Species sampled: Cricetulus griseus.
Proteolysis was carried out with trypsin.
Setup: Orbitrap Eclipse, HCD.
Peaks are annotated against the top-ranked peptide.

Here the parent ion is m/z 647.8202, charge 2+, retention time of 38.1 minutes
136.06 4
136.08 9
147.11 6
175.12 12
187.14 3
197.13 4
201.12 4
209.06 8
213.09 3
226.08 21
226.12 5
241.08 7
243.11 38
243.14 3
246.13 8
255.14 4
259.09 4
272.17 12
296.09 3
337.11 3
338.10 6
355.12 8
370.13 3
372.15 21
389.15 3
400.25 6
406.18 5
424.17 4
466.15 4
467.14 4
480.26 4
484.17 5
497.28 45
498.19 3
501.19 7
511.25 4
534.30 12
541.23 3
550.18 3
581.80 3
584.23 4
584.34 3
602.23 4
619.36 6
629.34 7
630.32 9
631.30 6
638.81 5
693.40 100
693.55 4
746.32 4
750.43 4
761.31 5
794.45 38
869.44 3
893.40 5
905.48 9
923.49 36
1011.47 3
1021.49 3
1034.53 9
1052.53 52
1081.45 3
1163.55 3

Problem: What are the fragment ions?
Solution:
y1	175.12
y2	272.17
y4	497.28
y6	693.40
y7	794.45
y8	923.49
y9	1052.53
b2	243.11
b3	372.15
b4	501.19
y2-NH3	255.14
y4-NH3	480.26
y8-H2O	905.48
y9-H2O	1034.53
y10-H2O^2+	581.80
b2-NH3	226.08
b3-NH3	355.12
b4-NH3	484.17
b5-H2O	584.23
parent-H2O^2+	638.81
int(PV)	197.13
int(EE-H2O)	241.08
int(EE)	259.09

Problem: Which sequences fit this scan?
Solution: NQEETPVPQPR (confidence 99%)

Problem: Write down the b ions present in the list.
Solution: b2, b3 and b4.

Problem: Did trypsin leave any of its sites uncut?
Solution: The peptide contains none.